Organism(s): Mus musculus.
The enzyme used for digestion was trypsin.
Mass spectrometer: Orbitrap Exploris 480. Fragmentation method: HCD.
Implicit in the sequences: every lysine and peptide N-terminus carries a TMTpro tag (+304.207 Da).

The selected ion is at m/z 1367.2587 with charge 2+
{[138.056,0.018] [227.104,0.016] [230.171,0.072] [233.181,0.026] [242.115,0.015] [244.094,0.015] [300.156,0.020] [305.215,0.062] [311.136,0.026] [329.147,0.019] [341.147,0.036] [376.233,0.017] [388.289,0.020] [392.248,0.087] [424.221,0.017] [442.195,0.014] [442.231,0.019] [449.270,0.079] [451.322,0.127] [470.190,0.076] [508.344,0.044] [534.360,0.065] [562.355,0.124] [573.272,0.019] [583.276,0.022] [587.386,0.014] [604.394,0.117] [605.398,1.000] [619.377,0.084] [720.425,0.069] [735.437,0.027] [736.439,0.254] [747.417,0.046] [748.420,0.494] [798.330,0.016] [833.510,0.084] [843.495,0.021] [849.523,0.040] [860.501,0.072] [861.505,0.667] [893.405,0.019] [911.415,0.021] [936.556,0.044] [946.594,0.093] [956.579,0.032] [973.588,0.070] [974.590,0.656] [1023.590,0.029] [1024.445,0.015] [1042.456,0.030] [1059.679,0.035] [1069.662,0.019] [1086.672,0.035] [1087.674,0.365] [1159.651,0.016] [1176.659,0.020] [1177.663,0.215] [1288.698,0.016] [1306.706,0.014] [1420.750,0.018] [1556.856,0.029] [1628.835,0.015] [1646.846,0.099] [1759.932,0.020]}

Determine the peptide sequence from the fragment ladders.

From precursor m/z 1367.2587 and charge 2+, the neutral mass comes to 2732.503 Da.

y ladder as read from the C-terminus, with water plus a proton (19.018) as the base:
y1 451.322: +432.304 = K(+304.21)
y2 508.344: +57.022 = G
y3 605.398: +97.054 = P
y4 736.439: +131.041 = M
y5 849.523: +113.084 = L/I
y6 936.556: +87.033 = S
y7 1023.590: +87.034 = S
y9 1177.663: +154.073 = a gap that fits G + P (order open)
y10 1306.706: +129.043 = E
y11 1420.750: +114.044 = N
y13 1646.846: +226.096 = a gap that fits E + P (order open)
y14 1759.932: +113.086 = L/I
Last y ion to MH+: 973.58 = a gap, not read here

In the b series, reading runs from the N-terminus and begins at a proton (1.007):
b1 392.248: +391.241 = S with the terminal +304.21
b2 449.270: +57.022 = G
b3 562.355: +113.085 = L/I
b4 619.377: +57.022 = G
b5 748.420: +129.043 = E
b6 861.505: +113.085 = L/I
b7 974.590: +113.085 = L/I
b8 1087.674: +113.084 = L/I
b 1556.856: +469.182 = a gap, not read here

Partial sequence: SGLGELLL<gap 226.096>NE<gap 154.073>SSLMPGK. L is written for L/I.

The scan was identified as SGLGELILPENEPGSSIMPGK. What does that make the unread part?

226.096: PE, 226.095 by calculation
154.073: PG, 154.074 by calculation
Peptide mass: 2732.492 Da (calculated).

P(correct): 99%
Peak labels: int(PE) at 227.10, int(PGS) at 242.12, int(EN) at 244.09, int(LGE) at 300.16, whole tag at 305.22, int(PGSS) at 329.15, int(PEN) at 341.15, b1 at 392.25, int(PGSSI) at 442.23, b2 at 449.27, y1 at 451.32, int(PENE) at 470.19, y2 at 508.34, a3 at 534.36, b3 at 562.36, int(PGSSIM) at 573.27, y3-H2O at 587.39, y3 at 605.40, b4 at 619.38, a5 at 720.43, y4 at 736.44, b5 at 748.42, a6 at 833.51, b6-H2O at 843.50, y5 at 849.52, b6 at 861.51, y6 at 936.56, a7 at 946.59, b7-H2O at 956.58, b7 at 974.59, y7 at 1023.59, a8 at 1059.68, b8-H2O at 1069.66, b8 at 1087.67, y9-H2O at 1159.65, y9 at 1177.66, y10-H2O at 1288.70, y10 at 1306.71, y11 at 1420.75, b12 at 1556.86, y13-H2O at 1628.84, y13 at 1646.85, y14 at 1759.93